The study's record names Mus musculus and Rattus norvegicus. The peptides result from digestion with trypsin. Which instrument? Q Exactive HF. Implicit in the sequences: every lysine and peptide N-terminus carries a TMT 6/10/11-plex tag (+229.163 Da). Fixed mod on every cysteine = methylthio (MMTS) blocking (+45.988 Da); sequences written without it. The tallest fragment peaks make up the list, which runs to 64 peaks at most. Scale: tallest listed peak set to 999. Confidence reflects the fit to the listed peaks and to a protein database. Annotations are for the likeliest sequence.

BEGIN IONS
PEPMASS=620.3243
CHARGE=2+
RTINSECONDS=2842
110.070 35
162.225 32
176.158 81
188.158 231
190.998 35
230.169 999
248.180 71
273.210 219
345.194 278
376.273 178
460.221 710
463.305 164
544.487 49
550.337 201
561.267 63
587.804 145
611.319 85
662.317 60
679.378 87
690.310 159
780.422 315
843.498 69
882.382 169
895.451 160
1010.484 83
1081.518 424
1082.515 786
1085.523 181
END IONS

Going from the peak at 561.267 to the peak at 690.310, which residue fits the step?
Delta = 129.043; match: glutamate (E) (residue mass 129.043).

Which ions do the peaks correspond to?
376.273 y1 +K
463.305 y2 +S
550.337 y3 +S
679.378 y4 +E
780.422 y5 +T
895.451 y6 +D
345.194 b1 +D
460.221 b2 +D
561.267 b3 +T
690.310 b4 +E
662.317 a4
611.319 parent-H2O^2
230.169 intact tag

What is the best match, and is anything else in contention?
DDTESSK
P(correct): 0.99